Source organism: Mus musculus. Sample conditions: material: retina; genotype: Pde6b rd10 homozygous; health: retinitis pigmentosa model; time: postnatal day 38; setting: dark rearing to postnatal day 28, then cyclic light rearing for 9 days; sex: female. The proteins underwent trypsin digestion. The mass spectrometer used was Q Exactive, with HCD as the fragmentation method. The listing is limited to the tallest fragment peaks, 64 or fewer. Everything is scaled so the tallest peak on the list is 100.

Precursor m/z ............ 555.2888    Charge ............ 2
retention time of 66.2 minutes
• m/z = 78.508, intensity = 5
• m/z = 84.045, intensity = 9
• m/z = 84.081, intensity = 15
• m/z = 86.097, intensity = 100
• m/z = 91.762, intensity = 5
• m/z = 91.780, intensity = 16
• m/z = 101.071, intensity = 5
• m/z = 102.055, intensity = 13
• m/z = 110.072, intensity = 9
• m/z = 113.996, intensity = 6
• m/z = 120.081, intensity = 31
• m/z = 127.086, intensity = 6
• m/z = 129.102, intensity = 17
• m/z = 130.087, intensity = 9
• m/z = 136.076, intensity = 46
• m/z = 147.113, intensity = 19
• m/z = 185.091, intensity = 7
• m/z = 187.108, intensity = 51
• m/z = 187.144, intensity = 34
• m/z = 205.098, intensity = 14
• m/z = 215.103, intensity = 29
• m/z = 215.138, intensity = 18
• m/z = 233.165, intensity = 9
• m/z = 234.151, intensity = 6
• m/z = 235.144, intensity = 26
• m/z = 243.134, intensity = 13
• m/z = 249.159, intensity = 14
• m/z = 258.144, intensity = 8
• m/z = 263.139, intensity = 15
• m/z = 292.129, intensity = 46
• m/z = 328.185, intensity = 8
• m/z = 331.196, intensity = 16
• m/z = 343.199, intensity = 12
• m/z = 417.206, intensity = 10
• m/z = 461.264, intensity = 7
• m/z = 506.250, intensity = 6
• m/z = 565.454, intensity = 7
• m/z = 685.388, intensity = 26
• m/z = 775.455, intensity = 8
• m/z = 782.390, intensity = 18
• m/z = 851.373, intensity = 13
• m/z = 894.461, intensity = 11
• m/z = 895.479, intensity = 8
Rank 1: DVIYLTEEK (0.98)
Mods: none
Formula: C50H80N10O18
Monoisotopic mass: 1108.5652 Da
Intensity explained: 54%
Bond coverage: 4 of 8
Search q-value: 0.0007
Protein match: Ubiquitin-protein ligase E3A (Ube3a, O08759)
Residues: 119-127
Taxon: Mus musculus
Stretches of unproven order: D1-V2, Y4-L5, T6-E8
Fragment assignments: 147.113 [y1+], 506.250 [y4+], 782.390 [y6+], 895.479 [y7+], 215.103 [b2+], 328.185 [b3+], 129.102 [y1-H2O+], 130.087 [y1-NH3+], 258.144 [y2-H2O+], 187.108 [a2+], 187.144 [internal LT-CO], 215.138 [internal LT], 84.045 [Imm-E-H2O], 84.081 [Imm-K-NH3], 86.097 [Imm-L/I], 102.055 [Imm-E], 136.076 [Imm-Y]